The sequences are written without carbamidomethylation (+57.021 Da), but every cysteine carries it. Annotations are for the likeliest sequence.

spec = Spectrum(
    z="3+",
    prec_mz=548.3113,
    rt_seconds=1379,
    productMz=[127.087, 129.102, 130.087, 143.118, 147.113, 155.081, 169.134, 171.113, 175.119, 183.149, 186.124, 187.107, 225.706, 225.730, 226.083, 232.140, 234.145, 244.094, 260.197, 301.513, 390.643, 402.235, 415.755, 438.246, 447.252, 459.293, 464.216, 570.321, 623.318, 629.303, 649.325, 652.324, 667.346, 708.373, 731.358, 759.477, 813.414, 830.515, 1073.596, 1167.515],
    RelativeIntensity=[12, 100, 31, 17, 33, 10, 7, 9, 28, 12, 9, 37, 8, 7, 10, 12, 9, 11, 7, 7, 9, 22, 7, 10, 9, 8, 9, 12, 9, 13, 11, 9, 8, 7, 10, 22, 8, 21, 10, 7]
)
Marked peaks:
y1-H2O 129.102
y1-NH3 130.087
y1 147.113
y2 260.197
y8(2+) 415.755
b5 570.321
b6-NH3 667.346
y13(2+) 708.373
y7 759.477
b7 813.414
y8 830.515
y10 1073.596
Proposed peptide: KVDVQNEAGTKNVIK, 0.90
Modified residues: none; Molecular formula: C70H123N21O24; Precursor mass error: +4.3 ppm; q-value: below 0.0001; Residues whose order the peaks leave open: K1-V2, D3-Q5, N6-E7, G9-V13

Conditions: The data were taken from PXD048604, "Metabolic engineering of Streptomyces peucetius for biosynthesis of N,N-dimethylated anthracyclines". The sample analysed here came from Streptomyces peucetius subsp. caesius. Enzymatic digestion was performed using trypsin. Instrument = Q Exactive HF; fragmentation = HCD.